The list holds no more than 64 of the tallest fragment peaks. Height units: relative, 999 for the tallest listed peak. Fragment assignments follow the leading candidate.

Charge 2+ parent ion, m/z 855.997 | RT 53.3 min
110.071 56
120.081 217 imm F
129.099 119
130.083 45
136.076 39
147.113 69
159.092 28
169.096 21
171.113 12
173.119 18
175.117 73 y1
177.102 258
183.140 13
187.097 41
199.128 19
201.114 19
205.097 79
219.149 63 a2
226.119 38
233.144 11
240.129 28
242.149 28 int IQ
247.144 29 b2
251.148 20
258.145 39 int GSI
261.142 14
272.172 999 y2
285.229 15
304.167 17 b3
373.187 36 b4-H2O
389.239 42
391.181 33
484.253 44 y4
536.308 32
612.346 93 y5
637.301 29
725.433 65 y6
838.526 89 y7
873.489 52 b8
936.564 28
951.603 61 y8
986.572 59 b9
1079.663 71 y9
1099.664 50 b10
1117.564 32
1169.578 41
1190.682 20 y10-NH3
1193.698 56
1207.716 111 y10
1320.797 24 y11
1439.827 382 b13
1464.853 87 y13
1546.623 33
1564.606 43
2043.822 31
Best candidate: FVGSIQQLLIKPDPR
Confidence: 99%
Modifications: none
Molecular formula: C79H131N21O21
Share of listed intensity explained: 67%
Protein match: Collagen alpha-1(XV) chain-like isoform X1 (COL15A1, A0AAD8GG56)

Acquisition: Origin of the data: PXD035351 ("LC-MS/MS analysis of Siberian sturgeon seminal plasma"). Material from Acipenser baerii was analysed. Conditions of this sample: material: seminal plasma; treatment: LH-RH injection. Protease used: trypsin. The instrument in this experiment was Orbitrap Exploris 480.